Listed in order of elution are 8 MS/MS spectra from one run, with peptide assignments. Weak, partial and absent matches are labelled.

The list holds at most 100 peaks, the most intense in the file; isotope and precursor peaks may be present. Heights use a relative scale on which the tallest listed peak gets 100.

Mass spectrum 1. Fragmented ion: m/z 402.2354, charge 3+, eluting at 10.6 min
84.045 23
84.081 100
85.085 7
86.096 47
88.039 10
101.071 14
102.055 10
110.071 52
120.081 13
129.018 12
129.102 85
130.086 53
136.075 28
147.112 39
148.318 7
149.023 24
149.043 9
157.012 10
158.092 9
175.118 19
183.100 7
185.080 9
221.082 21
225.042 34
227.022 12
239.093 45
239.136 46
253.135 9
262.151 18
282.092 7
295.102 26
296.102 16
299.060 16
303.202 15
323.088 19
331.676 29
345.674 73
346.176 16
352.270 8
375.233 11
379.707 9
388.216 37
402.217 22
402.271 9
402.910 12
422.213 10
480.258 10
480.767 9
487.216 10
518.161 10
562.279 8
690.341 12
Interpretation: NRPHGQIVGVK
Confidence in the match: very likely
Competing matches: none
Labelled peaks: 84.081 imm K-NH3, 129.102 y1-H2O, 345.674 b6++, 130.086 y1-NH3, 110.071 imm H, 86.096 imm L/I, 147.112 y1, 84.045 imm Q-NH3, 346.176 b6++ M+1, 303.202 y3, 101.071 imm Q, 690.341 b6, 480.258 b9++, 253.135 b4++, 562.279 b5, 85.085 imm K-NH3 M+1

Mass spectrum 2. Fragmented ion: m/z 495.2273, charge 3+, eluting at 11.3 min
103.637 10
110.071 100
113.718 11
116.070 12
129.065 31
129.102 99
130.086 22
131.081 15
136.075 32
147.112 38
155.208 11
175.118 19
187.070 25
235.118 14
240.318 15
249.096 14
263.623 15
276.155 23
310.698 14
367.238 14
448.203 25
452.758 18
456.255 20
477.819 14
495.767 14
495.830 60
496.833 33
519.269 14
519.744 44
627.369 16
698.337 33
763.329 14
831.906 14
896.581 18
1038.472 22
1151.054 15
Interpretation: unassigned

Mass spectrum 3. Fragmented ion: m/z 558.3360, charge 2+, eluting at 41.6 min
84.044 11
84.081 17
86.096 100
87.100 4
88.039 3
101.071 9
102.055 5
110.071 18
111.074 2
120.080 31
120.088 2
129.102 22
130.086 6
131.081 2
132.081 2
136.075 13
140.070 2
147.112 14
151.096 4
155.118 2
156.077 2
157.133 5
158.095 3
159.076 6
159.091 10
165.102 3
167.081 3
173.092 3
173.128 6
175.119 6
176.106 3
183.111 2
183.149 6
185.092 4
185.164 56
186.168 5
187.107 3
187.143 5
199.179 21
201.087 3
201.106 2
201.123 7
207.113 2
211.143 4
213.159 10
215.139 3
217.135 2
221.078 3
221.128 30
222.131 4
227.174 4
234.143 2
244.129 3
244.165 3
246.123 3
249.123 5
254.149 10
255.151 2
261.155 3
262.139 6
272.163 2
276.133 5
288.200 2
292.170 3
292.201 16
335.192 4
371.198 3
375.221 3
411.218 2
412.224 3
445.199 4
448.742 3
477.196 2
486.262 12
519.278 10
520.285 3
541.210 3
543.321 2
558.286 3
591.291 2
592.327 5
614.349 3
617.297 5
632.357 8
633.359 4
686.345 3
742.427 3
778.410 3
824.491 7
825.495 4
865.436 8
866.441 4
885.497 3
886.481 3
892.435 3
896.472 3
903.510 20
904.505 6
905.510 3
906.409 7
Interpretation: VIGTLLGTVDK
Confidence in the match: likely
Competing matches: none
Labelled peaks: 86.096 imm L/I, 185.164 a2, 129.102 y1-H2O, 903.510 y9, 84.081 imm K-NH3, 147.112 y1, 213.159 b2, 519.278 y5, 632.357 y6, 904.505 y9 M+1, 130.086 y1-NH3, 262.139 y2, 186.168 a2 M+1, 633.359 y6 M+1, 87.100 imm L/I M+1, 88.039 imm D, 885.497 y9-H2O, 905.510 y9 M+2, 886.481 y9-NH3, 244.129 y2-H2O, 614.349 y6-H2O, 520.285 y5 M+1

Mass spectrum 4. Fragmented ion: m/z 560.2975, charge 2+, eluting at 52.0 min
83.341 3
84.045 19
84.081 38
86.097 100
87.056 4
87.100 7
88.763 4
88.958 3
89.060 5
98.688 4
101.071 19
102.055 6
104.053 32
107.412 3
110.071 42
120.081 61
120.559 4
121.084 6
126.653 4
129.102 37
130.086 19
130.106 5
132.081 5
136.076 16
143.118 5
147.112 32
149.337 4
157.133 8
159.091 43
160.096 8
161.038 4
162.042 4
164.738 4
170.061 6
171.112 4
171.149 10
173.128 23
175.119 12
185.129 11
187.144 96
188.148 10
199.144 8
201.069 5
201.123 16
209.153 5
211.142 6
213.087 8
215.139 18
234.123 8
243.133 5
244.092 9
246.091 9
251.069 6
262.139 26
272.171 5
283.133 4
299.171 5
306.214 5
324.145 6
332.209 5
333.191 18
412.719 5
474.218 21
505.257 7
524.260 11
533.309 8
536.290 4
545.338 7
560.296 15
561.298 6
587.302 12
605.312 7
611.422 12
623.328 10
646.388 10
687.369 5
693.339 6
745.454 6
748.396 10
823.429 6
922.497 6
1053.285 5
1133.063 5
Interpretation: MNEVISLWK
Confidence in the match: likely
Competing matches: none
Labelled peaks: 86.097 imm L/I, 159.091 imm W, 84.081 imm K-NH3, 129.102 y1-H2O, 147.112 y1, 104.053 imm M, 84.045 imm E-H2O, 130.086 y1-NH3, 333.191 y2, 560.296 p++, 646.388 y5, 246.091 b2, 533.309 y4, 160.096 imm W M+1, 87.100 imm L/I M+1, 102.055 imm E, 745.454 y6, 130.106 y1-H2O M+1, 87.056 imm N

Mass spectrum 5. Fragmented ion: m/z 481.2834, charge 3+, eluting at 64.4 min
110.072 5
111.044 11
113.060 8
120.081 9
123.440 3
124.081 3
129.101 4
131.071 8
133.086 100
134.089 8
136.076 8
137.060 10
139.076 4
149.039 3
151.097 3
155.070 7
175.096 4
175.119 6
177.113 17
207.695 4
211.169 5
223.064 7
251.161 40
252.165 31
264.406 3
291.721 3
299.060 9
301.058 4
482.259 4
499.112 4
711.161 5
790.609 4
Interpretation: unassigned

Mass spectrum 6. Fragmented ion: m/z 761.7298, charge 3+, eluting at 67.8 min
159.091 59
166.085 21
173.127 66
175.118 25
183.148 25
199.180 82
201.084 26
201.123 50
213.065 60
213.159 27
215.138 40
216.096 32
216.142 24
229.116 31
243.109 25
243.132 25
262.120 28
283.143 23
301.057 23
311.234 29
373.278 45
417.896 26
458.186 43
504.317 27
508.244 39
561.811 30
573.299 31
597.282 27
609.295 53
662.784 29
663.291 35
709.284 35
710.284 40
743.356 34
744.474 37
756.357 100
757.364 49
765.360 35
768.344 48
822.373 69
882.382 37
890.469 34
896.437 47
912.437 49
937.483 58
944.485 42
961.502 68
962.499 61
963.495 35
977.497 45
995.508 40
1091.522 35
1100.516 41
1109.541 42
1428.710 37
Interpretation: no reliable match

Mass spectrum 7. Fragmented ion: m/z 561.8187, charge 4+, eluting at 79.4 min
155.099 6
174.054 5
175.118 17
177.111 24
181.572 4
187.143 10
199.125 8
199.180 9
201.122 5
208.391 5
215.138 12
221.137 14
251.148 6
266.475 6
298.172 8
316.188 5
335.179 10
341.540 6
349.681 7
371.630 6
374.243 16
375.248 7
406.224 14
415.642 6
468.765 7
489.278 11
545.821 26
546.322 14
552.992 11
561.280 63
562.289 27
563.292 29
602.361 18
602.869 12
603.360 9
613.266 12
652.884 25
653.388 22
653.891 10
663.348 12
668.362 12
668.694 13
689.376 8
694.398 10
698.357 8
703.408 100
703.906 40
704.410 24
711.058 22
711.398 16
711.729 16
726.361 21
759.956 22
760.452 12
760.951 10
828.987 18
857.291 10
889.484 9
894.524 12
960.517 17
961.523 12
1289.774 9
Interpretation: not identified

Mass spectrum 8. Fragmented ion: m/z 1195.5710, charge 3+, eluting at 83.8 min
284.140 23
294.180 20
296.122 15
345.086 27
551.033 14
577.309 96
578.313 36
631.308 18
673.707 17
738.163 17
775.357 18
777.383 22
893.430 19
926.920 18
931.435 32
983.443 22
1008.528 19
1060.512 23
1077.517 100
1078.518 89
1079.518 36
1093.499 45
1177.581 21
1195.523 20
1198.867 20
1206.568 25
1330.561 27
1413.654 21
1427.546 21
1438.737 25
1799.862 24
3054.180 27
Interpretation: not identified

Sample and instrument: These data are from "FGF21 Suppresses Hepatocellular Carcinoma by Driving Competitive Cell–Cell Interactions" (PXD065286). The sample derives from Canis lupus familiaris. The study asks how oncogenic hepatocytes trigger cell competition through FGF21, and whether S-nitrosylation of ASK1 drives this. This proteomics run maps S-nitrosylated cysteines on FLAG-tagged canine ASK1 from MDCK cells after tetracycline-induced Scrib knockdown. Enzyme used for proteolysis: trypsin. Data acquired on Q Exactive.